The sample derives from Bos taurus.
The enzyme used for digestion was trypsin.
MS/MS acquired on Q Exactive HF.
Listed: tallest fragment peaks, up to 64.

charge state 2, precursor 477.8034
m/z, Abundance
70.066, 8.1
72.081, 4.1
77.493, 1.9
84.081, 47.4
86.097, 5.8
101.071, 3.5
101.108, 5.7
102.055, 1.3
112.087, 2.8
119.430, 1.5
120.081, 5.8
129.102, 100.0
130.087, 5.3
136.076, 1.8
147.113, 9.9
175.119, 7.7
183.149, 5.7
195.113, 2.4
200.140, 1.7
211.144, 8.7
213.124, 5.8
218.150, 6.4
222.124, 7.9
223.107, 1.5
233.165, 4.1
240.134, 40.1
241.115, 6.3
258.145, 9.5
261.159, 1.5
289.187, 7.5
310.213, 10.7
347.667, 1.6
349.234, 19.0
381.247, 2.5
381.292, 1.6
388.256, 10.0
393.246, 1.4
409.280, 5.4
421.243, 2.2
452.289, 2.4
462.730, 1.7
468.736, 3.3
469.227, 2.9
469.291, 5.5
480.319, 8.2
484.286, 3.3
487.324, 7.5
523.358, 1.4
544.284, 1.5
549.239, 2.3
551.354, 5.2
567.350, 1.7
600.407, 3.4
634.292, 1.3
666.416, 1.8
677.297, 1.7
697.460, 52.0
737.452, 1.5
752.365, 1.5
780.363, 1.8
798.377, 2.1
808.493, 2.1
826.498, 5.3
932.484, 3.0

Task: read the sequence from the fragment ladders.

At charge 2+, a precursor m/z of 477.8034 gives a neutral mass of 953.592 Da.

Starting from water plus a proton (19.018), the y series reads from the C-terminus:
y1 147.113: +128.095 = K
y2 218.150: +71.037 = A
y3 289.187: +71.037 = A
y4 388.256: +99.069 = V
y5 487.324: +99.068 = V
y6 600.407: +113.083 = L/I
y7 697.460: +97.053 = P
y8 826.498: +129.038 = E
Final y -> MH+: 128.10 = K

The b series is read from the N-terminus and starts from a proton (1.007):
b2 258.145: +257.138 = possibly E + K, or R + T (order not shown)
b? 567.350: +309.205 = an unread stretch
b? 666.416: +99.066 = V
b? 737.452: +71.036 = A
b? 808.493: +71.041 = A
Remainder from the last b ion to MH+ minus water: 128.10 = K

We match the spectrum to KEPLVVAAK, calculated mass 953.591 Da. Caveat: nothing in these steps tells L from I.

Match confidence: firm, 99%
Peak identities: y(1) +K at 147.113 | y(2) +A at 218.150 | y(3) +A at 289.187 | y(4) +V at 388.256 | y(5) +V at 487.324 | y(6) +L at 600.407 | y(7) +P at 697.460 | y(7)²⁺ at 349.234 | y(8) +E at 826.498 | b(2) +KE at 258.145 | b(5) +PLV at 567.350 | b(6) +V at 666.416 | b(7) +A at 737.452 | b(8) +A at 808.493 | y(1)-H2O at 129.102 | y(1)-NH3 at 130.087 | y(2)-H2O at 200.140 | b(2)-H2O at 240.134 | b(2)-NH3 at 241.115 | a(1) at 101.108 | parent-NH3²⁺ at 469.291 | internal PL-CO at 183.149 | internal PL at 211.144 | internal PLV at 310.213 | internal PLVV at 409.280 | internal PLVVA at 480.319 | internal PLVVAA at 551.354 | immonium P at 70.066 | immonium V at 72.081 | immonium K-NH3 at 84.081 | immonium L/I at 86.097 | immonium E at 102.055